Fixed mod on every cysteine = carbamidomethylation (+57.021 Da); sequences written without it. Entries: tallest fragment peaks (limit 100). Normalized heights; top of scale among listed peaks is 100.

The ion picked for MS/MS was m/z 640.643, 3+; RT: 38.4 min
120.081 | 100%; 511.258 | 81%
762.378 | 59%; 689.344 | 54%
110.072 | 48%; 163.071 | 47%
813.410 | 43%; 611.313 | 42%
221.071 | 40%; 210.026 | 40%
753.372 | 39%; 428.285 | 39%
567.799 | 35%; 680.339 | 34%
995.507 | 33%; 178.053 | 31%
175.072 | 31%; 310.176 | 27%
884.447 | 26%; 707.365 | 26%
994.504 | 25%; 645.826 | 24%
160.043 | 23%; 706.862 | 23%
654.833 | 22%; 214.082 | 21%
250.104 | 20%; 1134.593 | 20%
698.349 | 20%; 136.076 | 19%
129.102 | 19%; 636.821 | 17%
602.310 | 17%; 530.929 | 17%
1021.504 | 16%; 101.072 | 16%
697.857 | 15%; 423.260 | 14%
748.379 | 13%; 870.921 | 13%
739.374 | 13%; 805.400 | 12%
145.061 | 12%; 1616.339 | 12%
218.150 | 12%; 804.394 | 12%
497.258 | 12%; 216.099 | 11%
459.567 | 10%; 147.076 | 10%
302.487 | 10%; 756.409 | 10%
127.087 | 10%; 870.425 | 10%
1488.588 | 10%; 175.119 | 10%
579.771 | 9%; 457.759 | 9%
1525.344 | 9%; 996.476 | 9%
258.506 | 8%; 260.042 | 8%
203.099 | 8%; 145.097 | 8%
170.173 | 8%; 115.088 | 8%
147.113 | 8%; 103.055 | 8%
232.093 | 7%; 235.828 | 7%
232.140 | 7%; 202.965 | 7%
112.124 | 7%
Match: RLLEGEDAHLSSSQFSSG - 0.99
Modified residues: none; Elemental formula: C80H126N24O31; Monoisotopic mass: 1918.9021 Da; Intensity explained: 53%; Bonds covered: 10 of 17; Source protein: Keratin, type I cytoskeletal 14 (KRT14, P02533); Residues: 417-434; Observed mass: 1918.907 Da; Cleavage: one end was not made by the enzyme
What each peak is:
120.081,immonium F
511.258,b9^2
762.378,b14^2
689.344,b13-H2O^2
110.072,immonium H
163.071,y2
813.410,b7
611.313,b11^2
753.372,b14-H2O^2
567.799,b10^2
175.072,int(SS)
884.447,b8
645.826,b12-H2O^2
654.833,b12^2
250.104,y3
1134.593,b10
698.349,b13^2
602.310,b11-H2O^2
1021.504,b9
101.072,immonium Q
870.921,b16-NH3^2
145.061,y2-H2O
216.099,int(SQ)
147.076,int(SS-CO)
127.087,b2-NH3^2
870.425,b16-H2O^2
232.093,y3-H2O

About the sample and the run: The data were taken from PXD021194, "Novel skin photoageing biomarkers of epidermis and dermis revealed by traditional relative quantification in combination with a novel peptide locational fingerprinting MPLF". In terms of species, the sample is from Homo sapiens. Sample details: material: skin epidermis. The protease used was trypsin. Run on Q Exactive, fragmented with HCD.